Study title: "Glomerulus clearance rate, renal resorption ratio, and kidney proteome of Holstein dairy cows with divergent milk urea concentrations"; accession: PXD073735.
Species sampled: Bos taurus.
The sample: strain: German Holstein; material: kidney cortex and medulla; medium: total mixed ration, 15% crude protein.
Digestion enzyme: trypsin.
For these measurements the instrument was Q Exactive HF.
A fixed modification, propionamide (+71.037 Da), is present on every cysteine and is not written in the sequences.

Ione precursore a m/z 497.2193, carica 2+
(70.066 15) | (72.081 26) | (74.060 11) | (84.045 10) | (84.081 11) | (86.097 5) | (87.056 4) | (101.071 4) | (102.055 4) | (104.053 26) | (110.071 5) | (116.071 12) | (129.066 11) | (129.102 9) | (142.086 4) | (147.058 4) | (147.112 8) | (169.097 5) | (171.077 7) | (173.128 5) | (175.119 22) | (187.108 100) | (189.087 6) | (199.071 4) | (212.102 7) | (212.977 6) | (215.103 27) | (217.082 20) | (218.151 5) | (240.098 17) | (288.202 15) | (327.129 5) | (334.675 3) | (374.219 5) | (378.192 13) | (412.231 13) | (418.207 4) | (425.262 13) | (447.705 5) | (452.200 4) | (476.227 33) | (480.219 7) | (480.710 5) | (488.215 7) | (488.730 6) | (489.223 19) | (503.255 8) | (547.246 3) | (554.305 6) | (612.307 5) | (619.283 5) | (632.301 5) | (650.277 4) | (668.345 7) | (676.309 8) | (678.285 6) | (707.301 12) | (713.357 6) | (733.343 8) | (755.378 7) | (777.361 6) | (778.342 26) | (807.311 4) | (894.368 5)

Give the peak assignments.
  72.08 imm. V
  84.05 imm. E-H2O
  87.06 imm. N
  102.06 imm. E
  104.05 imm. M
  169.10 b2-H2O
  175.12 y1
  187.11 b2
  418.21 y3
  488.22 precursor-H2O++
  547.25 y4
  678.29 y5
  894.37 y7

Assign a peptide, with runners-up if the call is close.
- VSEMENER (confident)

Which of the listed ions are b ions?
b2.

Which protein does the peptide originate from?
PPFIA binding protein 1 (PPFIBP1, F1MQQ8), residues 214 to 221.

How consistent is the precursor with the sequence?
+0.7 ppm, based on a calculated m/z of 497.2189.